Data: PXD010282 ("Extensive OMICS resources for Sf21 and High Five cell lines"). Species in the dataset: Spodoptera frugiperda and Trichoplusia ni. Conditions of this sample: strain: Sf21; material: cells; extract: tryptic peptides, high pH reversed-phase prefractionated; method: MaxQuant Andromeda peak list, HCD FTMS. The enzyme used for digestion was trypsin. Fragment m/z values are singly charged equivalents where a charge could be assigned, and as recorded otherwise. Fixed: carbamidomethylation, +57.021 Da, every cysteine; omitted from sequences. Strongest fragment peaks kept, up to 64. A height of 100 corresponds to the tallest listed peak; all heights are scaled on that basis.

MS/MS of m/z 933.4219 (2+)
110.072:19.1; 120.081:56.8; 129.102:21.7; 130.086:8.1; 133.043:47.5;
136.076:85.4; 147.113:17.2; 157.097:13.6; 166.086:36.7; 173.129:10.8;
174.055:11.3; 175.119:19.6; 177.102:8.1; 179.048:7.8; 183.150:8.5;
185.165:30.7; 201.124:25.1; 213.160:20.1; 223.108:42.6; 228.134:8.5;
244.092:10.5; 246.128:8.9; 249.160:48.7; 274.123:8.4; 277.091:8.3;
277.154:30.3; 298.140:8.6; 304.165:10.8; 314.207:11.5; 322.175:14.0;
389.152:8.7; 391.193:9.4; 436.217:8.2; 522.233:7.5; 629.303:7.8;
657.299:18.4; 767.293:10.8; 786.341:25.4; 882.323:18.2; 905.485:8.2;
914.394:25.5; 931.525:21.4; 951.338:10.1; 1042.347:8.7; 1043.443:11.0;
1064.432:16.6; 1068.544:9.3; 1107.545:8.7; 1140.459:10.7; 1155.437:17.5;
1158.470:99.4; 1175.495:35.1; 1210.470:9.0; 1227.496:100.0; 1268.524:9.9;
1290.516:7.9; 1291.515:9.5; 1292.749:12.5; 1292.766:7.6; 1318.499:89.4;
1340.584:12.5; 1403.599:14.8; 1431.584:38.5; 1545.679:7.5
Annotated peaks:
* 110.072 = immonium H
* 120.081 = immonium F
* 129.102 = internal-VG-CO
* 133.043 = immonium C(cam)
* 136.076 = immonium Y
* 157.097 = internal-VG
* 166.086 = y1
* 185.165 = internal-LV-CO
* 213.160 = internal-LV
* 223.108 = y2
* 228.134 = internal-IN
* 244.092 = internal-NE
* 246.128 = internal-CL-CO
* 249.160 = a2
* 274.123 = internal-CL
* 277.154 = b2
* 304.165 = y3-H2O
* 322.175 = y3
* 391.193 = b3
* 629.303 = a5
* 657.299 = b5
* 786.341 = b6
* 914.394 = b7
* 1043.443 = b8
* 1140.459 = b9-H2O
* 1158.470 = b9
* 1318.499 = b10
* 1431.584 = b11
Interpretation: YINEHEQEDCLLVGF
Assignment confidence: 99%
Modified residues: only the fixed ones; Elemental formula: C82H120N20O28S; Calculated monoisotopic mass: 1864.8302 Da; Cleavages seen: 12 of 14; Order not shown by the fragments: Y1-I2, E4-H5